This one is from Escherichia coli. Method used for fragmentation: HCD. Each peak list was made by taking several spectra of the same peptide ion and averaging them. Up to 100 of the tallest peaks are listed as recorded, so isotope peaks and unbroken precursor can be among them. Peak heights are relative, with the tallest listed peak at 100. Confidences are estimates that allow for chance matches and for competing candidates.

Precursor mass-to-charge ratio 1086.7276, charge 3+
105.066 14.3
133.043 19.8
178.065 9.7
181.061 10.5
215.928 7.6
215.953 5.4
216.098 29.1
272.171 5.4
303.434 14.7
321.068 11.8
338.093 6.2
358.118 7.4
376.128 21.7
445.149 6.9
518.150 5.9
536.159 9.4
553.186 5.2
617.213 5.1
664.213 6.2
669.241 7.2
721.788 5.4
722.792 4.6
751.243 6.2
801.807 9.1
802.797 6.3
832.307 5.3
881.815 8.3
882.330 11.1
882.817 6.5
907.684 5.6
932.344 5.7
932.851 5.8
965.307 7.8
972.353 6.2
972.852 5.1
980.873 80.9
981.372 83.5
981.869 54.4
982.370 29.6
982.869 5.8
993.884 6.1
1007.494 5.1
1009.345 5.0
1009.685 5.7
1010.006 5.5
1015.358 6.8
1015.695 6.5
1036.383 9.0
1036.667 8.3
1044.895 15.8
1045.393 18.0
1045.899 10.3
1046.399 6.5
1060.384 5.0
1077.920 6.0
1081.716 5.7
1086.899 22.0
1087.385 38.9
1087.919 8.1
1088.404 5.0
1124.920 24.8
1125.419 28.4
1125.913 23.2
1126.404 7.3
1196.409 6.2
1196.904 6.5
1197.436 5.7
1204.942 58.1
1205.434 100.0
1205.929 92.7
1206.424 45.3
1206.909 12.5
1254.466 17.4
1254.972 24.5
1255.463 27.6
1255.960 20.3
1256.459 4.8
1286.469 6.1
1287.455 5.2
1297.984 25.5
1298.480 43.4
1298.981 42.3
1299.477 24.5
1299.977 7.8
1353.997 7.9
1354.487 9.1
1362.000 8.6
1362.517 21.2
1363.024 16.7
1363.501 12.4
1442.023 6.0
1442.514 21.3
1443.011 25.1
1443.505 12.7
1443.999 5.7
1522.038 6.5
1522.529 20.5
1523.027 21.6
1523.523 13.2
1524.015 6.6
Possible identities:
- SQC[Carbamidomethyl]C[Carbamidomethyl]QSVC[Carbamidomethyl]C[Carbamidomethyl]QPTC[Carbamidomethyl]C[Carbamidomethyl]RPSC[Carbamidomethyl]C[Carbamidomethyl]ISSC[Carbamidomethyl]C[Carbamidomethyl]R | 99%
Formula: C117H196N44O45S10; Calculated monoisotopic mass: 3257.1608 Da; Share of listed intensity explained: 76%; Residues the ladder does not order: S1-Q2, P16-I20, S21-R25
Peaks accounted for: 1205.434 = y18²⁺ isotope, 1205.929 = y18²⁺ 2nd isotope, 981.372 = y15²⁺ isotope, 980.873 = y15²⁺, 1204.942 = y18²⁺, 981.869 = y15²⁺ 2nd isotope, 1206.424 = y18²⁺ 3rd isotope, 1298.480 = y20²⁺ isotope, 1298.981 = y20²⁺ 2nd isotope, 982.370 = y15²⁺ 3rd isotope, 216.098 = b2, 1125.419 = y17²⁺ isotope, 1255.463 = y19²⁺ 2nd isotope, 1297.984 = y20²⁺, 1124.920 = y17²⁺, 1254.972 = y19²⁺ isotope, 1299.477 = y20²⁺ 3rd isotope, 1125.913 = y17²⁺ 2nd isotope, 376.128 = b3, 1523.027 = y23²⁺ 2nd isotope, 1362.517 = y21²⁺ isotope, 1522.529 = y23²⁺ isotope, 1255.960 = y19²⁺ 3rd isotope, 133.043 = imm(C(cam)), 1045.393 = y16²⁺ isotope, 1254.466 = y19²⁺, 1363.024 = y21²⁺ 2nd isotope, 1044.895 = y16²⁺, 1523.523 = y23²⁺ 3rd isotope, 321.068 = internal C[Carbamidomethyl]C[Carbamidomethyl], 882.330 = y13²⁺ isotope, 1045.899 = y16²⁺ 2nd isotope, 536.159 = b4, 801.807 = y12²⁺, 1036.383 = y16-NH3²⁺, 1362.000 = y21²⁺, 881.815 = y13²⁺, 358.118 = b3-H2O, 1126.404 = y17²⁺ 3rd isotope, 669.241 = y5, 1196.904 = y18-NH3²⁺ isotope, 882.817 = y13²⁺ 2nd isotope, 1522.038 = y23²⁺, 1046.399 = y16²⁺ 3rd isotope, 751.243 = b6, 972.353 = y15-NH3²⁺, 1196.409 = y18-NH3²⁺, 664.213 = b5, 1286.469 = y10, 1442.023 = y22²⁺, 518.150 = b4-H2O, 932.851 = y14²⁺ isotope, 932.344 = y14²⁺, 721.788 = y11²⁺, 832.307 = b7-H2O, 1287.455 = y10 isotope, 972.852 = y15-NH3²⁺ isotope